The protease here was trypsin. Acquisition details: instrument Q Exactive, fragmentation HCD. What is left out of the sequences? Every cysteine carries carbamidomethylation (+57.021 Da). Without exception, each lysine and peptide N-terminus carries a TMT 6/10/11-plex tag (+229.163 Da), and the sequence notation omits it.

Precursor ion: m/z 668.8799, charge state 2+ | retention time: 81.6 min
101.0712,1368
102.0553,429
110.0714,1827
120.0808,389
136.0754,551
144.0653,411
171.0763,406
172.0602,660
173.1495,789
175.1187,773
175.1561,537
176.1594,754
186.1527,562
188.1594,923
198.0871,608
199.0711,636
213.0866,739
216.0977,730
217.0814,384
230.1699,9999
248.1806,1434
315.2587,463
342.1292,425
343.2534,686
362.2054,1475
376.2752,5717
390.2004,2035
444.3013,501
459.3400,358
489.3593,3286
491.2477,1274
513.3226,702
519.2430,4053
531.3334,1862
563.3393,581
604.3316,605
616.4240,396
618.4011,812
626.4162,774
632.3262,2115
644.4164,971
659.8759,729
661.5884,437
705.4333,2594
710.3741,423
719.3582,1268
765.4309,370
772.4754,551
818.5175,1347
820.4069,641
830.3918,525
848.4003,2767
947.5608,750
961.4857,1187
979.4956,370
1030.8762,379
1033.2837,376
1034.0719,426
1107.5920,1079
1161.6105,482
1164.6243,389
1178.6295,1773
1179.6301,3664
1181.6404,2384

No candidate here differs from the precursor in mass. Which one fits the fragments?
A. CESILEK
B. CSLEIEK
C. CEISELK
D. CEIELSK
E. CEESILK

Choice C (CEISELK). The counts of b and y ions that match are 8 for A, 6 for B, 12 for C, 8 for D and 8 for E.

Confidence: firm, 99%
Explained peaks: E immonium = 102.0553, int. SE-H2O = 199.0711, int. SE = 217.0814, cleaved tag = 230.1699, a1+ = 362.2054, y1+ = 376.2752, b1+ = 390.2004, y2+ = 489.3593, a2+ = 491.2477, b2+ = 519.2430, a3+ = 604.3316, y3+ = 618.4011, b3+ = 632.3262, precursor-H2O++ = 659.8759, y4+ = 705.4333, b4+ = 719.3582, y5+ = 818.5175, a5+ = 820.4069, b5-H2O+ = 830.3918, b5+ = 848.4003, y6+ = 947.5608, b6+ = 961.4857